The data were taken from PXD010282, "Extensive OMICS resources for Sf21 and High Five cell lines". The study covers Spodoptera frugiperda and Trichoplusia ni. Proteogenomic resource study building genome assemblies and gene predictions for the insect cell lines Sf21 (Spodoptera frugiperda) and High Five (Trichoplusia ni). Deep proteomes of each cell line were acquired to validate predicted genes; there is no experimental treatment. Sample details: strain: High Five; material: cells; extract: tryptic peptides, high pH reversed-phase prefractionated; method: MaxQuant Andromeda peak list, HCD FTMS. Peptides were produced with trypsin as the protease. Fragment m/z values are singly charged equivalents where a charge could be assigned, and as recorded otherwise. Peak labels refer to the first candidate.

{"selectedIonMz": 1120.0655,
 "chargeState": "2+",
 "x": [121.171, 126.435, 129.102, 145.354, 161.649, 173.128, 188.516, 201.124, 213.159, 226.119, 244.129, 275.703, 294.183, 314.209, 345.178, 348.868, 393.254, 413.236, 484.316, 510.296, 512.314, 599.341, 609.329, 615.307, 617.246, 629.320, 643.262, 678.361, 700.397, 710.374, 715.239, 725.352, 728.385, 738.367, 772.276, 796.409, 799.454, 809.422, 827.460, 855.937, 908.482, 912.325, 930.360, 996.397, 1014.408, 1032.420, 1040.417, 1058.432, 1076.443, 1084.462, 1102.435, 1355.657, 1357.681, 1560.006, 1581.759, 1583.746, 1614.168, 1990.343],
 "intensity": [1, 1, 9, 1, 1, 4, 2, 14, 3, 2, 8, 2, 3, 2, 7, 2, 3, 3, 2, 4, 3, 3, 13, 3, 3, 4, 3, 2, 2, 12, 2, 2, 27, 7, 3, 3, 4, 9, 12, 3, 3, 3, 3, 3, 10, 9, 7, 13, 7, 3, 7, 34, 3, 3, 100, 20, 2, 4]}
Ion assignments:
* 173.128 = a2
* 201.124 = b2
* 314.209 = b3
* 345.178 = int. TDK
* 725.352 = y7
* 796.409 = y8
* 1355.657 = y13
* 1581.759 = y15
Candidate sequences:
#1 TVITDKPEPYEVAAGSSATFR: fairly confident, 90%
Formula: C99H155N25O34
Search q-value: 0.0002
From protein: Hemolin (LOC113502124, A0A7E5WF33)
Organism: Trichoplusia ni
Measured neutral mass: 2238.116 Da
Stretches of unproven order: T1-V2, T4-K6, P7-E8, P9-A13, G15-R21